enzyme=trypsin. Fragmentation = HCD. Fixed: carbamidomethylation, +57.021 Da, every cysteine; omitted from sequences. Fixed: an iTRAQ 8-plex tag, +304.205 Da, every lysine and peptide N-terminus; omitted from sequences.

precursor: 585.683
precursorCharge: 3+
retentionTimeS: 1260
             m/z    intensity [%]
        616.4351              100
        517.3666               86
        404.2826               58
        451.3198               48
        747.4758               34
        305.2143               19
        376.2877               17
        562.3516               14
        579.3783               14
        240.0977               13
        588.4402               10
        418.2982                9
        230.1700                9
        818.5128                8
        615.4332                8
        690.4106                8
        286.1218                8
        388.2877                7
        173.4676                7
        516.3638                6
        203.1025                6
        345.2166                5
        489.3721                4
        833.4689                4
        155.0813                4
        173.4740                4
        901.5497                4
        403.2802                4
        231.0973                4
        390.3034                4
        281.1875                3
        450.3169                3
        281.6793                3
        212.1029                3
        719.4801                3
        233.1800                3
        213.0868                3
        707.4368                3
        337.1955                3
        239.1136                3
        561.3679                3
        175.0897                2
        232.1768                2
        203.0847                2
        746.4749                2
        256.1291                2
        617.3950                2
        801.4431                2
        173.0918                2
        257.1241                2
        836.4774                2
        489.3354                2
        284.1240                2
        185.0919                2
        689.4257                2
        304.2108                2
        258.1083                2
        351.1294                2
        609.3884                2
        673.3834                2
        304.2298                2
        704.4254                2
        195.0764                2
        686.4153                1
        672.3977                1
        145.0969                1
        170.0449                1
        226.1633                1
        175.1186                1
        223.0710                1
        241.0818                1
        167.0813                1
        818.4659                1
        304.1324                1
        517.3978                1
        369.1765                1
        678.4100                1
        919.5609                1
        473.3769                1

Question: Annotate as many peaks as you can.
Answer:
145.10	AT-CO internal
155.08	AT-H2O internal
173.09	AT internal
175.09	MA-CO internal
203.08	MA internal
203.10	TE-CO internal
213.09	TE-H2O internal
226.16	y1++
231.10	TE internal
240.10	EQ-H2O internal
257.12	QQ internal
258.11	EQ internal
281.68	y2-NH3++
286.12	MAT-H2O internal
304.13	MAT internal
305.21	whole tag
376.29	a1+
404.28	b1+
451.32	y1+
489.37	a2+
517.37	b2+
561.37	y2-H2O+
562.35	y2-NH3+
579.38	y2+
588.44	a3+
616.44	b3+
689.43	y3-H2O+
690.41	y3-NH3+
707.44	y3+
719.48	a4+
747.48	b4+
818.47	y4-H2O+
818.51	b5+
836.48	y4+
901.55	b6-H2O+
919.56	b6+

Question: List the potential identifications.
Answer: VLVMATEQQK
Confidence: very strong
Competing matches: none found